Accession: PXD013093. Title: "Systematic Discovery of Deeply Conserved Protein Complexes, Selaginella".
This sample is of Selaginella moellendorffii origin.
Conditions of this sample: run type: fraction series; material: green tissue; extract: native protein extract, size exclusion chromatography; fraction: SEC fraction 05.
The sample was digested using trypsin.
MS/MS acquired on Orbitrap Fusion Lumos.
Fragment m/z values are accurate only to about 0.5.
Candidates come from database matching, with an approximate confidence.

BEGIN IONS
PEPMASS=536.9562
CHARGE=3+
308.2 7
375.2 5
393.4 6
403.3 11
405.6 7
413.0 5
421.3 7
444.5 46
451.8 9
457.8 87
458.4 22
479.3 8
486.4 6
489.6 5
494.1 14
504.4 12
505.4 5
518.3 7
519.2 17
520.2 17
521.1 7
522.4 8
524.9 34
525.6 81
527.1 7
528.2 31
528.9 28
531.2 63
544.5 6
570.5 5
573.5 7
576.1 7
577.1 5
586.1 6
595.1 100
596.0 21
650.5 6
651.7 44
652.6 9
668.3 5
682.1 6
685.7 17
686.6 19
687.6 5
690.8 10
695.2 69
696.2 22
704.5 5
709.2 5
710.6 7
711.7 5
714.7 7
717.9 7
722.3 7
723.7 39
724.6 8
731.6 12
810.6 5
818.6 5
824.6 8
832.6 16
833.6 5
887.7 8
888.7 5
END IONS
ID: YGSLTTVPIHHLDR (confident, 99%)
Chemical formula: C72H113N21O21 | Mass error: +3.0 ppm | Matched intensity: 49% | Cleavages seen: 9 of 13 | Protein match: alpha,alpha-trehalose-phosphate synthase (UDP-forming) (TPS2, D8T2E5) | Protein's organism: Selaginella moellendorffii | Measured neutral mass: 1607.847 Da | Order not shown by the fragments: P8-H11, L12-D13
Peaks accounted for:
308.2: b(3)
403.3: y(3)
421.3: b(4)
444.5: y(7)++
457.8: b(9)-H2O++ or y(12)-H2O+++
479.3: b(13)+++
494.1: y(8)++
504.4: b(5)-H2O
505.4: b(5)-H2O iso1
531.2: parent-H2O+++
544.5: y(9)++
595.1: y(10)++
651.7: y(11)++
695.2: y(12)++
717.9: b(13)++
722.3: b(7)
723.7: y(13)++